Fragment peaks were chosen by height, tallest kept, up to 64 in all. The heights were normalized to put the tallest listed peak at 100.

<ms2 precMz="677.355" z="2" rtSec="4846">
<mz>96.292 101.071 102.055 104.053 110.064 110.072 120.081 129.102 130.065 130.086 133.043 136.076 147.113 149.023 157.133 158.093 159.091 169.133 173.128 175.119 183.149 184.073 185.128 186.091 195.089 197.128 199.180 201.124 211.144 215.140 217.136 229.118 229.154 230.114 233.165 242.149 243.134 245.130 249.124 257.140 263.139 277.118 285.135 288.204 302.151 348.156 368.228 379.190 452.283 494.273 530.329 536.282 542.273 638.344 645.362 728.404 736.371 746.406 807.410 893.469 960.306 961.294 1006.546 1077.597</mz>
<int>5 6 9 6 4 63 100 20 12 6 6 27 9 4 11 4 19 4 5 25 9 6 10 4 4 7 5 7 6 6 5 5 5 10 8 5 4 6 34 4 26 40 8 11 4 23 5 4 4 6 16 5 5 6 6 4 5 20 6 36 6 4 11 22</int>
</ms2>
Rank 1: FEALFTDLELR
Posterior probability: 0.99
Calculated monoisotopic mass: 1352.6976 Da | Intensity explained: 52% | Bond coverage: 8 of 10 | Order not fixed by the main ion series: F1-E2, L8-E9
Fragment assignments:
mz,ion
102.055,imm E
120.081,imm F
157.133,int(AL-CO)
158.093,y1-NH3
175.119,y1
185.128,int(AL)
201.124,int(DL-CO)
215.140,int(LE-CO)
229.118,int(DL)
243.134,int(LE)
249.124,a2
277.118,b2
288.204,y2
348.156,b3
530.329,y4
645.362,y5
728.404,y6-H2O
746.406,y6
893.469,y7
1006.546,y8
1077.597,y9

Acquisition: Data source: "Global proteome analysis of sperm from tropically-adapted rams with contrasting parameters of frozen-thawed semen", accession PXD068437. The sample comes from Ovis aries. Sample details: strain: hair sheep. Proteins were cut into peptides with trypsin. The mass spectrometer used for acquisition was Q Exactive Plus.